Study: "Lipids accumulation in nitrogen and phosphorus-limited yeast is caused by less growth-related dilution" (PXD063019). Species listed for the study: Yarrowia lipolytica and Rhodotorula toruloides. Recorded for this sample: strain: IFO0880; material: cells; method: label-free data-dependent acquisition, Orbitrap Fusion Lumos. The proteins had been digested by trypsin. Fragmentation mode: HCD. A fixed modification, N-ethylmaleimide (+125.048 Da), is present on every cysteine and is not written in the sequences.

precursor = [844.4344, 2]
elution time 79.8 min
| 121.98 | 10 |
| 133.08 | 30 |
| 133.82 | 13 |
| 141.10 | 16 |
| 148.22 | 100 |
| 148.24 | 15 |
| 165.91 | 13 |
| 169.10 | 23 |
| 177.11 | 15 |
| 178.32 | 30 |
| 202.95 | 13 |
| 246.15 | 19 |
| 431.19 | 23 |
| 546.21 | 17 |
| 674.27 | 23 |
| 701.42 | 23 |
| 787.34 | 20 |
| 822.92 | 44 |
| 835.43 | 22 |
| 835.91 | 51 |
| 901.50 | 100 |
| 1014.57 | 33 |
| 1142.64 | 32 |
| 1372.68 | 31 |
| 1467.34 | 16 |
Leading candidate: PAFDDQIAEAATLVAR (99%)
Modifications: none
Bond coverage: 8 of 15
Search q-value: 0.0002
Source protein: Proteophosphoglycan ppg4 (AAT19DRAFT_11672, A0A2S9ZW92)
Taxon: Rhodotorula toruloides
Measured neutral mass: 1686.854 Da
Peptide ends: one end was not made by the enzyme
Labelled peaks: 901.50 is y9, 835.91 is parent-NH3++, 1014.57 is y10, 1142.64 is y11, 1372.68 is y13, 701.42 is y7, 674.27 is b6, 169.10 is b2, 431.19 is b4, 835.43 is parent-H2O++, 787.34 is b7, 246.15 is y2, 546.21 is b5, 141.10 is a2